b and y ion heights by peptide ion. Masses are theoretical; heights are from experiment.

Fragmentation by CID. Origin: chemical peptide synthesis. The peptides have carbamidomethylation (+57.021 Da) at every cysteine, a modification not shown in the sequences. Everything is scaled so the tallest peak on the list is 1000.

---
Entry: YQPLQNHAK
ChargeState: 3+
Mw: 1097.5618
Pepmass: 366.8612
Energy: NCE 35
peakList:
  292.13: 210  # b2
  355.70: 50  # y6^2
  404.23: 1000  # y7^2
  597.31: 20  # y5

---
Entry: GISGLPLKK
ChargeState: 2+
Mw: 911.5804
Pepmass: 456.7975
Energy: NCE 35
peakList:
  147.11: 40  # y1
  171.11: 170  # b2
  243.18: 20  # y4^2
  258.14: 80  # b3
  275.21: 30  # y2
  315.17: 80  # b4
  328.23: 20  # y6^2
  371.74: 1000  # y7^2
  383.74: 30  # b8^2
  388.29: 10  # y3
  428.25: 250  # b5
  485.34: 420  # y4
  525.30: 30  # b6
  598.43: 60  # y5
  638.39: 40  # b7
  655.45: 230  # y6
  742.48: 940  # y7
  766.48: 50  # b8

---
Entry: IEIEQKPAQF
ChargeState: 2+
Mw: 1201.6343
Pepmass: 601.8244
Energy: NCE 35
peakList:
  243.13: 830  # b2
  294.14: 70  # y2
  356.22: 240  # b3
  365.18: 10  # y3
  371.21: 80  # b6^2
  424.22: 30  # y7^2
  455.26: 40  # b8^2
  462.23: 510  # y4
  480.76: 560  # y8^2
  485.26: 300  # b4
  519.28: 530  # b9^2
  545.28: 60  # y9^2
  590.33: 480  # y5
  613.32: 350  # b5
  718.39: 490  # y6
  741.41: 300  # b6
  838.47: 20  # b7
  847.43: 600  # y7
  909.50: 170  # b8
  960.51: 1000  # y8
  1037.56: 90  # b9
  1089.56: 30  # y9

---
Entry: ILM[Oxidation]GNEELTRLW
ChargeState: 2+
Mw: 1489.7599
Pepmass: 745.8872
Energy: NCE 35
peakList:
  227.18: 20  # b2
  318.18: 190  # y2
  374.21: 70  # b3
  431.23: 10  # b4
  474.28: 390  # y3
  530.77: 170  # y8^2
  545.28: 30  # b5
  575.33: 360  # y4
  587.30: 1000  # b10^2
  632.80: 410  # y10^2
  643.84: 830  # b11^2
  674.32: 70  # b6
  688.41: 170  # y5
  689.35: 120  # y11^2
  803.36: 60  # b7
  817.46: 190  # y6
  916.44: 100  # b8
  946.50: 100  # y7
  1017.49: 70  # b9
  1060.54: 110  # y8
  1117.56: 290  # y9
  1173.59: 370  # b10
  1264.60: 130  # y10
  1286.68: 130  # b11

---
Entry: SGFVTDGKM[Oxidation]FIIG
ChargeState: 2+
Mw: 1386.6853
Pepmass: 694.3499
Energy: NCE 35
peakList:
  292.13: 40  # b3
  302.21: 10  # y3
  391.20: 70  # b4
  492.25: 40  # b5
  543.75: 170  # b10^2
  596.31: 10  # y5
  600.29: 1000  # b11^2
  607.27: 50  # b6
  622.32: 10  # y11^2
  656.83: 910  # b12^2
  664.29: 10  # b7
  781.43: 30  # y7
  792.39: 20  # b8
  896.45: 50  # y8
  939.42: 30  # b9
  997.50: 80  # y9
  1086.49: 110  # b10
  1096.57: 10  # y10
  1199.58: 490  # b11

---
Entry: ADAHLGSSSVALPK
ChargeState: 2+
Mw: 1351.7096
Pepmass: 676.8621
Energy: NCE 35
peakList:
  244.17: 220  # y2
  357.25: 60  # y3
  395.17: 160  # b4
  428.29: 40  # y4
  463.22: 30  # b10^2
  498.74: 10  # b11^2
  508.25: 500  # b5
  527.36: 30  # y5
  548.31: 290  # y11^2
  555.28: 20  # b12^2
  565.27: 90  # b6
  583.83: 870  # y12^2
  614.39: 60  # y6
  641.34: 30  # y13^2
  652.30: 40  # b7
  701.42: 80  # y7
  739.34: 30  # b8
  788.45: 120  # y8
  826.37: 20  # b9
  845.47: 1000  # y9
  925.44: 40  # b10
  958.56: 400  # y10
  996.47: 160  # b11
  1095.62: 10  # y11
  1109.56: 510  # b12

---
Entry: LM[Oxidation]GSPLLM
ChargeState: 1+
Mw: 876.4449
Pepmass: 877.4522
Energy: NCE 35
peakList:
  263.14: 70  # y2
  376.23: 30  # y3
  405.18: 70  # b4
  473.28: 900  # y4
  502.23: 20  # b5
  560.31: 50  # y5
  615.32: 610  # b6
  617.33: 200  # y6
  728.40: 1000  # b7
  764.37: 30  # y7

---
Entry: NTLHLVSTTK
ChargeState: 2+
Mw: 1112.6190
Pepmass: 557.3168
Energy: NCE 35
peakList:
  216.10: 114  # b2
  248.16: 29  # y2
  324.70: 14  # y6^2
  329.18: 186  # b3
  349.21: 57  # y3
  383.22: 43  # b7^2
  393.23: 286  # y7^2
  433.74: 29  # b8^2
  436.24: 314  # y4
  449.77: 386  # y8^2
  466.24: 214  # b4
  484.26: 143  # b9^2
  500.30: 257  # y9^2
  535.31: 686  # y5
  579.32: 200  # b5
  648.39: 500  # y6
  678.39: 243  # b6
  765.43: 43  # b7
  785.45: 1000  # y7
  866.47: 14  # b8
  898.54: 371  # y8
  967.52: 71  # b9
  999.58: 14  # y9

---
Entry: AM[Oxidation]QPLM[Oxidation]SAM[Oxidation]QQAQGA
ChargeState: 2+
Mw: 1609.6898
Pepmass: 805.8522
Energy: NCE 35
peakList:
  275.14: 74  # y3
  346.17: 74  # y4
  347.14: 189  # b3
  474.23: 116  # y5
  557.28: 242  # b5
  602.29: 179  # y6
  704.31: 1000  # b6
  749.32: 347  # y7
  791.34: 116  # b7
  820.36: 84  # y8
  862.38: 400  # b8
  907.39: 663  # y9
  1009.42: 337  # b9
  1054.43: 316  # y10
  1137.47: 326  # b10
  1167.51: 11  # y11
  1264.57: 368  # y12
  1265.53: 600  # b11
  1336.57: 368  # b12

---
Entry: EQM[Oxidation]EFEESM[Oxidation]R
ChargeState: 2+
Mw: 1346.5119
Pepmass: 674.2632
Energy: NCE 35
peakList:
  258.11: 70  # b2
  322.15: 130  # y2
  405.14: 20  # b3
  409.19: 720  # y3
  534.19: 30  # b4
  538.23: 1000  # y4
  545.71: 450  # y8^2
  609.74: 20  # y9^2
  667.27: 920  # y5
  681.25: 20  # b5
  810.30: 60  # b6
  814.34: 760  # y6
  939.34: 60  # b7
  943.38: 380  # y7
  1026.37: 20  # b8
  1090.42: 160  # y8
  1173.41: 20  # b9

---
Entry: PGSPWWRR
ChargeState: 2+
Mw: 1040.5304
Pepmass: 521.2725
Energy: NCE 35
peakList:
  155.08: 110  # b2
  175.12: 580  # y1
  242.11: 370  # b3
  331.22: 70  # y2
  339.17: 110  # b4
  352.19: 40  # y4^2
  400.72: 1000  # y5^2
  434.22: 70  # b7^2
  444.24: 440  # y6^2
  472.75: 430  # y7^2
  525.25: 30  # b5
  703.38: 60  # y4
  711.32: 90  # b6
  800.43: 120  # y5
  867.43: 780  # b7
  887.46: 30  # y6
  944.48: 40  # y7

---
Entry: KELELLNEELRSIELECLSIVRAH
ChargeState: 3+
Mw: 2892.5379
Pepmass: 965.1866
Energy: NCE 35
peakList:
  341.70: 20  # y6^2
  371.23: 70  # b3
  383.21: 110  # y3
  398.25: 20  # y7^2
  478.26: 60  # y8^2
  482.28: 180  # y4
  485.27: 30  # b8^2
  500.27: 60  # b4
  542.78: 30  # y9^2
  549.79: 40  # b9^2
  595.37: 190  # y5
  599.32: 100  # y10^2
  606.33: 20  # b10^2
  613.36: 70  # b5
  663.85: 60  # y11^2
  682.40: 490  # y6
  684.38: 100  # b11^2
  720.39: 100  # y12^2
  726.44: 130  # b6
  727.90: 100  # b12^2
  763.90: 50  # y13^2
  784.44: 190  # b13^2
  795.48: 300  # y7
  840.48: 120  # b7
  841.95: 240  # y14^2
  848.96: 380  # b14^2
  898.50: 470  # y15^2
  905.50: 370  # b15^2
  955.51: 610  # y8
  969.53: 20  # b8
  970.02: 60  # b16^2
  1027.54: 180  # y17^2
  1050.04: 270  # b17^2
  1084.56: 1000  # y9
  1098.57: 130  # b9
  1106.58: 390  # b18^2
  1141.10: 700  # y19^2
  1150.10: 180  # b19^2
  1197.64: 940  # y10
  1206.64: 160  # b20^2
  1211.65: 40  # b10
  1256.17: 260  # b21^2
  1262.17: 390  # y21^2
  1318.71: 780  # y22^2
  1326.68: 270  # y11
  1334.22: 110  # b22^2
  1367.75: 50  # b11
  1369.74: 710  # b23^2
  1383.23: 520  # y23^2
  1439.77: 60  # y12
  1454.78: 20  # b12
  1526.80: 20  # y13
  1567.87: 30  # b13
  1696.91: 50  # b14
  1810.00: 10  # b15

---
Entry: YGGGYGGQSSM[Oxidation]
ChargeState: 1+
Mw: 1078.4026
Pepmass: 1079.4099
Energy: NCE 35
peakList:
  335.14: 43  # b4
  340.12: 43  # y3
  468.18: 108  # y4
  498.20: 43  # b5
  525.20: 129  # y5
  555.22: 21  # b6
  582.22: 538  # y6
  612.24: 75  # b7
  740.30: 1000  # b8
  745.28: 387  # y7
  802.30: 323  # y8
  827.33: 462  # b9
  859.33: 946  # y9
  914.36: 817  # b10
  916.35: 172  # y10

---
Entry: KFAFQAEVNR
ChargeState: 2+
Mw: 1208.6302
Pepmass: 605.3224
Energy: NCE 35
peakList:
  175.12: 36  # y1
  276.17: 96  # b2
  289.16: 60  # y2
  311.67: 24  # b5^2
  347.21: 72  # b3
  358.69: 36  # y6^2
  388.23: 169  # y3
  411.71: 24  # b7^2
  432.22: 60  # y7^2
  461.25: 24  # b8^2
  467.74: 24  # y8^2
  494.28: 169  # b4
  517.27: 205  # y4
  518.27: 60  # b9^2
  541.27: 96  # y9^2
  588.31: 603  # y5
  622.33: 48  # b5
  693.37: 84  # b6
  716.37: 410  # y6
  822.41: 120  # b7
  863.44: 506  # y7
  921.48: 84  # b8
  934.47: 1000  # y8
  1035.53: 96  # b9
  1081.54: 892  # y9